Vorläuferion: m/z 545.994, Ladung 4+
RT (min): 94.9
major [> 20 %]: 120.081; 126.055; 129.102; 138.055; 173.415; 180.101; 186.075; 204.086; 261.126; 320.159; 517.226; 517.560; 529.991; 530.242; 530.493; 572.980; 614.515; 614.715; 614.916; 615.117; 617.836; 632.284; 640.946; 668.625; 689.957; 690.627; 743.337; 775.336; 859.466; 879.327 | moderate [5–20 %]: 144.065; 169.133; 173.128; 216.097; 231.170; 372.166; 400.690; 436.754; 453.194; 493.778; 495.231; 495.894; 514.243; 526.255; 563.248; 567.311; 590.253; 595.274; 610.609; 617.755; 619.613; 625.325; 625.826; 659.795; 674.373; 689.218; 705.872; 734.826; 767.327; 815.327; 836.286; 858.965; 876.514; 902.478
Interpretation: LM[Oxidation]FSHPAFNQLC[Carbamidomethyl]EHM[Oxidation]MR (low); or LM[Oxidation]FSHPAFNQLC[Carbamidomethyl]EHMM[Oxidation]R (low)
These differ only in where the modification sits.
Precursor neutral mass: 2179.947 Da
Fragment matches (first sequence): {"453.194": "y3", "590.253": "y4", "879.327": "y6", "617.755": "y9^2", "775.336": "y12^2", "517.226": "y12^3", "640.946": "y15^3", "689.957": "y16^3", "261.126": "b2", "495.231": "b4", "632.284": "b5", "400.690": "b7^2", "595.274": "b10^2", "526.255": "y4-CH4SO", "815.327": "y6-CH4SO", "743.337": "y12-CH4SO^2", "529.991": "parent-CH4SO^4", "372.166": "FSH internal", "120.081": "immonium F", "517.560": "y12^3 iso1", "530.242": "parent-CH4SO^4 iso1", "530.493": "parent-CH4SO^4 iso2"}

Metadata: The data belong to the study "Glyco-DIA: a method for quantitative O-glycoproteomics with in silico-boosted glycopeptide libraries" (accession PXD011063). Sampled organism(s): Homo sapiens. Experimental condition: material: cells; extract: tryptic digest, VVA lectin enrichment (Tn glycopeptides). Proteolysis was carried out with trypsin. Precursors were fragmented using HCD; instrument: Orbitrap Fusion.